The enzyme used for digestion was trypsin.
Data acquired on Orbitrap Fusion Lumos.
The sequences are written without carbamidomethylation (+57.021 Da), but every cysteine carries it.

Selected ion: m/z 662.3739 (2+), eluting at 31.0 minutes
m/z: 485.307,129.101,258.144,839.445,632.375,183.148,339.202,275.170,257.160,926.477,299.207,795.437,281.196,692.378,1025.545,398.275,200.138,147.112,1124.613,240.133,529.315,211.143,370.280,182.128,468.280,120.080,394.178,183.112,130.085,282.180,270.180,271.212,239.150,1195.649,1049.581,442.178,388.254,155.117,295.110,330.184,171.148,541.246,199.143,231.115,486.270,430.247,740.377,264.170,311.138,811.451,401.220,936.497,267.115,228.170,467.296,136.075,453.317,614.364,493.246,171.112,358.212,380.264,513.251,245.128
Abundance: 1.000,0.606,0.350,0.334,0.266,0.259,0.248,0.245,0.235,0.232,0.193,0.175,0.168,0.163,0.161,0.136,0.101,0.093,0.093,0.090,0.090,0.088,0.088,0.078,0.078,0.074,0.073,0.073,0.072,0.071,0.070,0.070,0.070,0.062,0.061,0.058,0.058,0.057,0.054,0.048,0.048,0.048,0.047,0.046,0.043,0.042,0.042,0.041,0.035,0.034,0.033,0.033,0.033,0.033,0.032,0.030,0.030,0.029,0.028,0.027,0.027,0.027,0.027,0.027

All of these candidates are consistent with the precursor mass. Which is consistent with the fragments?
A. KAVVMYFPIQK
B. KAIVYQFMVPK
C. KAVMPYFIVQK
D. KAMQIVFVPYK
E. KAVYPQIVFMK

A, KAVVMYFPIQK.

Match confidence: 99%
Annotated peaks:
ion	m/z
y4+	485.307
y1-H2O+	129.101
y2-NH3+	258.144
b7+	839.445
y5+	632.375
int(PI-CO)	183.148
int(PIQ)	339.202
y2+	275.170
y2-H2O+	257.160
y7+	926.477
b3+	299.207
y6+	795.437
b3-H2O+	281.196
b6+	692.378
y8+	1025.545
b4+	398.275
b2+	200.138
y1+	147.112
y9+	1124.613
b5+	529.315
int(PI)	211.143
a4+	370.280
b2-H2O+	182.128
y4-NH3+	468.280
F immonium	120.080
int(VMY)	394.178
b2-NH3+	183.112
y1-NH3+	130.085
b3-NH3+	282.180
int(AVV)	270.180
a3+	271.212
y10+	1195.649
b9+	1049.581
int(MYF)	442.178
y3+	388.254
int(MY)	295.110
int(VVM)	330.184
int(VV-CO)	171.148
int(VMYF)	541.246
int(VV)	199.143
int(VM)	231.115
int(FPIQ)	486.270
int(YF)	311.138
a7+	811.451
int(AVVM)	401.220
b8+	936.497
int(MY-CO)	267.115
y4-H2O+	467.296
Y immonium	136.075
int(VVMY)	493.246
int(AV)	171.112
int(FPI)	358.212
b4-H2O+	380.264
int(FP)	245.128